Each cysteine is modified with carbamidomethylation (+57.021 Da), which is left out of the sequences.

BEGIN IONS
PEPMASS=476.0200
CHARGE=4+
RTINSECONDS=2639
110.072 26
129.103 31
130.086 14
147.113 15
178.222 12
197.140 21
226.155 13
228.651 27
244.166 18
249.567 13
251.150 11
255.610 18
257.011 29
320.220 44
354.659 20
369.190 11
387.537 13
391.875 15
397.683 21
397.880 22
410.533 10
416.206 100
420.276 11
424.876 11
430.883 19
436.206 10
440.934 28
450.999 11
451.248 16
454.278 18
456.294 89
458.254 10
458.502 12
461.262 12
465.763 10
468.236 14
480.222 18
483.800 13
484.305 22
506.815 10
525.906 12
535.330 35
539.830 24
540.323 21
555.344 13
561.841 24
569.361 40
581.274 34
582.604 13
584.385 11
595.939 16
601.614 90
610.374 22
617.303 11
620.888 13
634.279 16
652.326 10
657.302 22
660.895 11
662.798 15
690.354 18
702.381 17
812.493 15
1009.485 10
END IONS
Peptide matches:
1. HQVSEPKEPEAAIKLPK (90%)
Monoisotopic mass: 1900.0418 Da
Precursor mass error: +4.8 ppm
Intensity explained: 17%
Cleavages seen: 5 of 16
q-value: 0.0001
Explained peaks: 110.072 -> immonium H, 129.103 -> y1-H2O, 130.086 -> y1-NH3, 147.113 -> y1, 226.155 -> y2-H2O, 244.166 -> y2, 440.934 -> y12+++, 468.236 -> b8++, 483.800 -> y9++, 581.274 -> b5, 652.326 -> b12++, 660.895 -> y12++

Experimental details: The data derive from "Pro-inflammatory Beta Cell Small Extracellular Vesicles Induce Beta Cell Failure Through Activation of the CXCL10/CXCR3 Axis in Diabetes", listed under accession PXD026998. The analysed material came from Mus musculus. The sample: strain: MIN6; material: small extracellular vesicles from beta cells; treatment: pro-inflammatory cytokines. The proteins were cleaved with trypsin. How were the spectra acquired? On Orbitrap Fusion Lumos, using HCD.